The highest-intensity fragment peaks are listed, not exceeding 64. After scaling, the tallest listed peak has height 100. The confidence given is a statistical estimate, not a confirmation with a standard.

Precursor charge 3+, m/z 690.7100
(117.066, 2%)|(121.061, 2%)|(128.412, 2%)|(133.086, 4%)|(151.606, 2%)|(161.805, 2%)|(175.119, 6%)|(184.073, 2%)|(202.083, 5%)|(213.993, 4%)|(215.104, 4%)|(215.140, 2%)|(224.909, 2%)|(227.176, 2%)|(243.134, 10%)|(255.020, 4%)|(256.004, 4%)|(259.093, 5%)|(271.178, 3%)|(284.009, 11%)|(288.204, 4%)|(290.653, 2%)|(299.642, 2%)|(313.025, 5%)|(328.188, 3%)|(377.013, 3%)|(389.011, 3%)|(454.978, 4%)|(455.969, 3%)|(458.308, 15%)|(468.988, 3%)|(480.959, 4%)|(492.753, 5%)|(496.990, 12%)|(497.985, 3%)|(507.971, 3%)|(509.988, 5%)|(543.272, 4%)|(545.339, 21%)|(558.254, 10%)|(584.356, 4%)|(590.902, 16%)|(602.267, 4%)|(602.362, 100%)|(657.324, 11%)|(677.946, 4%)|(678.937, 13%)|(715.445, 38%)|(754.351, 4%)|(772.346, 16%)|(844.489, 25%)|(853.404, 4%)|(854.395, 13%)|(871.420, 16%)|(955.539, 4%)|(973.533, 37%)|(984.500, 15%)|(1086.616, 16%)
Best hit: NSDQLVDVLLEEIGSGLLR
Reliability: 0.99
Mods: none
Precursor mass error: +3.7 ppm
Matched intensity: 73%
Protein match: Translin-associated factor X-interacting protein 1 (TSNAXIP1, Q2TAA8)
Position in protein: 345-363
Taxon: Homo sapiens
Measured neutral mass: 2069.108 Da
Fragment annotation:
175.119 → y1
184.073 → b2-H2O
202.083 → b2
215.104 → internal VD
215.140 → internal LE-CO
227.176 → internal LL
243.134 → internal LE
259.093 → internal EE
271.178 → y2-NH3
288.204 → y2
328.188 → internal LVD
458.308 → y4
545.339 → y5
558.254 → b5
584.356 → y6-H2O
602.362 → y6
657.324 → b6
715.445 → y7
772.346 → b7
844.489 → y8
853.404 → b8-H2O
854.395 → b8-NH3
871.420 → b8
973.533 → y9
984.500 → b9
1086.616 → y10

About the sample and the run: Sample source (organism): Homo sapiens. Protease: trypsin. Method used for fragmentation: HCD.